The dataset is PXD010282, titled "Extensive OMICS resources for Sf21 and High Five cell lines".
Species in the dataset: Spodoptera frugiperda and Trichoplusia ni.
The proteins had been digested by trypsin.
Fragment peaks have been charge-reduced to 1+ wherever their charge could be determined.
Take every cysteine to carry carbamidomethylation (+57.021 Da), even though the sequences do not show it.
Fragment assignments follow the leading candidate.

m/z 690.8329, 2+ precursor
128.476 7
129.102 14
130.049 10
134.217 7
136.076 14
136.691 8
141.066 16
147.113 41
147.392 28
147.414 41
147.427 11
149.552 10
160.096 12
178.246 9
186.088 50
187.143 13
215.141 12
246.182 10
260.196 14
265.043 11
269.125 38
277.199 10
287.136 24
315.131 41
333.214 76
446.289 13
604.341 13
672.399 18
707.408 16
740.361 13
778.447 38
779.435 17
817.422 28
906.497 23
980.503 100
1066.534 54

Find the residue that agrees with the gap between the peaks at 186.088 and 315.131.
It works out to 129.043, which fits glutamate (E) (residue mass 129.043).

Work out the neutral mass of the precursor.
1379.651 Da; that is (m/z − 1.00728) times 2.

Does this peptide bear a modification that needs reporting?
No, none.

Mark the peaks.
129.102 -> y1-H2O; 147.113 -> y1; 186.088 -> b2; 246.182 -> y2; 287.136 -> a3; 315.131 -> b3; 333.214 -> y3; 707.408 -> y6; 778.447 -> y7; 906.497 -> y8; 1066.534 -> y9

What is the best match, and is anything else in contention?
#1 ANECQANFISVK | confident, 99%

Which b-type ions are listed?
b2 and b3.